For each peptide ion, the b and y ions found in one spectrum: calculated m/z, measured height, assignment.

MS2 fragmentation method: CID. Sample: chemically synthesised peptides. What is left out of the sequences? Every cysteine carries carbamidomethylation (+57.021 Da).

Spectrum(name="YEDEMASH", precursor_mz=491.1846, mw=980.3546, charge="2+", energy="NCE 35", peak_mz=[156.077,243.109,293.113,314.146,408.140,445.186,537.183,574.229,668.223,689.256,739.260,818.299], h=[2.0,3.0,48.0,6.0,10.0,9.0,4.0,10.0,2.0,100.0,2.0,8.0], annotation=["y1+","y2+","b2+","y3+","b3+","y4+","b4+","y5+","b5+","y6+","b6+","y7+"])

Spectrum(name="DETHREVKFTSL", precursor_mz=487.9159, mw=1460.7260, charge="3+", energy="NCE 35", peak_mz=[219.134,245.077,298.176,320.182,346.124,384.667,434.201,467.250,498.249,558.812,571.783,595.345,609.336,622.307,639.284,665.823,673.857,694.413,768.327,823.456,867.396], h=[10.0,20.0,2.0,9.0,3.0,17.0,34.0,57.0,9.0,45.0,11.0,15.0,89.0,31.0,6.0,100.0,5.0,5.0,2.0,3.0,12.0], annotation=["y2+","b2+","y5++","y3+","b3+","b6++","b7++","y4+","b8++","y9++","b9++","y5+","y10++","b10++","b5+","b11++","y11++","y6+","b6+","y7+","b7+"])

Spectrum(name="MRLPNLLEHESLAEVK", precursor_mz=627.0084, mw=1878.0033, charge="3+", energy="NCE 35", peak_mz=[246.181,249.646,288.149,363.210,401.233,419.752,446.261,456.743,484.273,498.286,521.264,552.803,559.345,577.806,612.329,617.324,646.377,660.840,717.382,725.413,739.896,752.901,775.420,796.438,817.422,838.497,866.956,912.479,967.539,1041.521,1104.598], h=[13.0,2.0,2.0,2.0,2.0,2.0,2.0,11.0,2.0,1.0,3.0,10.0,2.0,5.0,7.0,20.0,11.0,10.0,9.0,10.0,3.0,24.0,17.0,6.0,100.0,9.0,19.0,10.0,16.0,7.0,1.0], annotation=["y2+","b4++","b2+","b6++","b3+","b7++","y4+","y8++","b8++","b4+","y9++","b9++","y5+","y10++","b5+","b10++","y6+","b11++","b12++","b6+","y13++","b13++","y7+","y14++","b14++","b7+","b15++","y8+","b8+","y9+","b9+"])

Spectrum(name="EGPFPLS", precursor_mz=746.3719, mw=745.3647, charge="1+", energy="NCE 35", peak_mz=[284.124,316.187,431.193,463.255,528.245,560.308,617.329,641.329], h=[1.2,100.0,15.5,2.4,8.3,36.9,3.6,70.2], annotation=["b3+","y3+","b4+","y4+","b5+","y5+","y6+","b6+"])

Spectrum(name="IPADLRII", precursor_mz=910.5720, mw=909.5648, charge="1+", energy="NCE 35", peak_mz=[397.208,401.287,510.292,514.371,629.398,666.393,700.435,779.477,797.488], h=[2.0,8.0,2.0,100.0,5.0,17.0,2.0,10.0,11.0], annotation=["b4+","y3+","b5+","y4+","y5+","b6+","y6+","b7+","y7+"])

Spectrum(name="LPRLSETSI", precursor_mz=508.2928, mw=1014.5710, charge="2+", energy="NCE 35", peak_mz=[211.144,219.134,284.184,320.182,348.706,367.245,399.229,403.224,442.745,449.224,451.751,480.329,536.256,567.361,649.340,696.404,797.452,805.441,884.484,902.494], h=[2.4,51.2,6.0,15.5,7.1,11.9,9.5,2.4,85.7,6.0,35.7,26.2,2.4,16.7,9.5,52.4,100.0,6.0,77.4,16.7], annotation=["b2+","y2+","b5++","y3+","b6++","b3+","b7++","y7++","b8++","y4+","y8++","b4+","y5+","b5+","y6+","b6+","b7+","y7+","b8+","y8+"])